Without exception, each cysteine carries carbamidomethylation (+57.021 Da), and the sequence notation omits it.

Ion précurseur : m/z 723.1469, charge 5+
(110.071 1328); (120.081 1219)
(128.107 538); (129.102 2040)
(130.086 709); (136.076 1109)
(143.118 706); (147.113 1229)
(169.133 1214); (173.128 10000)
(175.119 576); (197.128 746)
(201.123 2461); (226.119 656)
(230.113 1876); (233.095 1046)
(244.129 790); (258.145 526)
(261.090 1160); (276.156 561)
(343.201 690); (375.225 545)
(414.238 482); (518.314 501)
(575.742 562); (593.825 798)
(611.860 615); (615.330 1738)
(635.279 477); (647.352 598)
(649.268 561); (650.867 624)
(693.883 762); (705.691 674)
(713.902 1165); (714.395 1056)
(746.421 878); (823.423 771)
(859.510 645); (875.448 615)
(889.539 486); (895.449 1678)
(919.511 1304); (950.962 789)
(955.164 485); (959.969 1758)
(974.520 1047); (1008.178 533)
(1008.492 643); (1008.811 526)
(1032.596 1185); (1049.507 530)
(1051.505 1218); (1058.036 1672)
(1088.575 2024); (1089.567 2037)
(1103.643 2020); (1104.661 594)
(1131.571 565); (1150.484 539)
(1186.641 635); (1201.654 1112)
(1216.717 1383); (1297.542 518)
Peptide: SIMEECGGVHIHFPVEGSGSDTVVIRGPSSDVEK
ID confidence: 90%
Modified residues: only the fixed ones
Formula: C153H243N43O54S2
Precursor mass error: -1.4 ppm
Explained intensity: 49%
Backbone bonds with an ion: 11 of 33
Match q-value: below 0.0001
Protein match: Vigilin (Hdlbp, Q8VDJ3)
Peak identities: 173.128 a2; 201.123 b2; 129.102 y1-H2O; 959.969 y19++; 895.449 y18++; 1058.036 y21++; 110.071 imm H; 147.113 y1; 120.081 imm F; 169.133 int. PV-CO; 261.090 int. ME; 233.095 int. ME-CO; 593.825 y11++; 950.962 y19-H2O++; 823.423 y16++; 693.883 y13++; 197.128 int. PV; 130.086 y1-NH3; 705.691 y21+++; 1186.641 y11; 1131.571 y22++; 276.156 y2; 375.225 y3; 258.145 y2-H2O

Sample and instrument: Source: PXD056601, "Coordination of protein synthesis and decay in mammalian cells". The sample material stems from Mus musculus. The digestion used trypsin. Note that the data were acquired on Orbitrap Exploris 480 with HCD fragmentation.